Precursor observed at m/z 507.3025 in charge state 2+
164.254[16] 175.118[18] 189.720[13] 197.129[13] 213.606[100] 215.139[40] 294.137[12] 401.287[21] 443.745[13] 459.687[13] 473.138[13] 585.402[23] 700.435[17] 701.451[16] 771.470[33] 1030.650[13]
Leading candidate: ELADAILIR (99%)
Modifications: none
Elemental formula: C45H80N12O14
Monoisotopic mass: 1012.5917 Da
Precursor mass error: -1.2 ppm
Matched intensity: 41%
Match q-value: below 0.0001
Residues the ladder does not order: E1-L2, A5-I6
Assigned peaks:
164.254[16] [n/a] 175.118[18] [y1] 189.720[13] [n/a] 197.129[13] [n/a] 213.606[100] [n/a] 215.139[40] [a2] 294.137[12] [n/a] 401.287[21] [y3] 443.745[13] [n/a] 459.687[13] [n/a] 473.138[13] [n/a] 585.402[23] [y5] 700.435[17] [y6] 701.451[16] [n/a] 771.470[33] [y7] 1030.650[13] [n/a]

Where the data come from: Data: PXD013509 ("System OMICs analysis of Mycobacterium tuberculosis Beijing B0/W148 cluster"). Sample: Mycobacterium tuberculosis. Recorded for this sample: material: cells; medium: Middlebrook 7H9 with OADC; extract: whole-cell lysate, in-gel trypsin digest. Proteins were subjected to digestion with trypsin. Instrument = Q Exactive.